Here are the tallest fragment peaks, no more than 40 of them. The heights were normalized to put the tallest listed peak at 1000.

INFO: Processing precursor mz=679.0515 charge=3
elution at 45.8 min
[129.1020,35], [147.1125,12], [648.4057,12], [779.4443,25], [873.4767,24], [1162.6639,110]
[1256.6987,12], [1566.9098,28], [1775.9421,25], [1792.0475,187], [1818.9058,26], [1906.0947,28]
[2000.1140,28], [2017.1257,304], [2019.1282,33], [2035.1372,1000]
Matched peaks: y1 = 147.1125, y6 = 648.4057, y7 = 779.4443, y11 = 1162.6639, y14 = 1566.9098, y16 = 1792.0475, y17 = 1906.0947, b7 = 873.4767, b11 = 1256.6987, b16 = 1775.9421, y1-H2O = 129.1020, precursor = 2035.1372
Top candidate: ENPKKYIPGTKMIFAGLK, 45% / ENPKKYIPGTKMIFAGIK, 45%

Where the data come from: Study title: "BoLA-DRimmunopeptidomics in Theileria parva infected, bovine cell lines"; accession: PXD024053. The specimen is from Bos taurus. No protease was used to prepare these peptides.